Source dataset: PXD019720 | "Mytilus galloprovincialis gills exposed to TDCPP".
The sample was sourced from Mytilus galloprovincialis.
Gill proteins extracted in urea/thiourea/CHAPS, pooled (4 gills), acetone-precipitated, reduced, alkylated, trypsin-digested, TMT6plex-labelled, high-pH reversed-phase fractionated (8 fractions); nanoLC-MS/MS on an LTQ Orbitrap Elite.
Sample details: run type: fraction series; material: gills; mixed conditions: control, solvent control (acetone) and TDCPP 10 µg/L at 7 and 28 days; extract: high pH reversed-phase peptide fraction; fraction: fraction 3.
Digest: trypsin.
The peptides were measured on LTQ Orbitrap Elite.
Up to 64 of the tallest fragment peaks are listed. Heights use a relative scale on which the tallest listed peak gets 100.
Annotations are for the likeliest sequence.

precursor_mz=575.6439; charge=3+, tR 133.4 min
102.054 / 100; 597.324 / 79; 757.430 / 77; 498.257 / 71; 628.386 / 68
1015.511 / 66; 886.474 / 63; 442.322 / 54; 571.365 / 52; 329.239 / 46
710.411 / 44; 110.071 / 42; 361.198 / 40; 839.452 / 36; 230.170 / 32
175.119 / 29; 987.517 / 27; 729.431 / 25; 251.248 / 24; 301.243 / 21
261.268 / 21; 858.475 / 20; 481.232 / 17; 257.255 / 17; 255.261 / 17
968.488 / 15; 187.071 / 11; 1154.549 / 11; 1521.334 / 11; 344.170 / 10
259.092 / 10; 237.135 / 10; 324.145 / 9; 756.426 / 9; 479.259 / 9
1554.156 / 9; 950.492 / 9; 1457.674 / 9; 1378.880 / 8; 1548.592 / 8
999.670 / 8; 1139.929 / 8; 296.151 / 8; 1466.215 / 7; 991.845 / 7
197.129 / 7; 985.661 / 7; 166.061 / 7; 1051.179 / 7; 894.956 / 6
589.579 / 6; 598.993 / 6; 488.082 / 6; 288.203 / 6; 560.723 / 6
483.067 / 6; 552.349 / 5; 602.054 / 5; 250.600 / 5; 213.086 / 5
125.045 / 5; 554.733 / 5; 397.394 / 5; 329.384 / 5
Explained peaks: 175.119 y1+ +R, 361.198 y2+ +W, 498.257 y3+ +H, 597.324 y4+ +V, 710.411 y5+ +I, 839.452 y6+ +E, 968.488 y7+ +E, 1154.549 y9+ +GE, 329.239 b1+ +(tmt)-V, 442.322 b2+ +L, 571.365 b3+ +E, 628.386 b4+ +G, 757.430 b5+ +E, 886.474 b6+ +E, 1015.511 b7+ +E, 344.170 y2-NH3+, 481.232 y3-NH3+, 950.492 y7-H2O+, 301.243 a1+, 729.431 a5+, 858.475 a6+, 987.517 a7+, 187.071 internal EG, 237.135 internal VH, 259.092 internal EE, 296.151 internal HW-CO, 324.145 internal HW, 479.259 internal EIVH, 102.054 imm. E, 110.071 imm. H, 230.170 cleaved tag
Hits:
1. (tmt)-VLEGEEEIVHWR (99%)
PTMs: a TMT 6/10/11-plex tag on the N-terminus
Precursor error: +0.1 ppm
Explained intensity: 80%
Backbone bonds with an ion: 11 of 11
Protein match: Lupus La protein (MGAL_10B084019, A0A8B6G660)
Species: Mytilus galloprovincialis
Order not shown by the fragments: none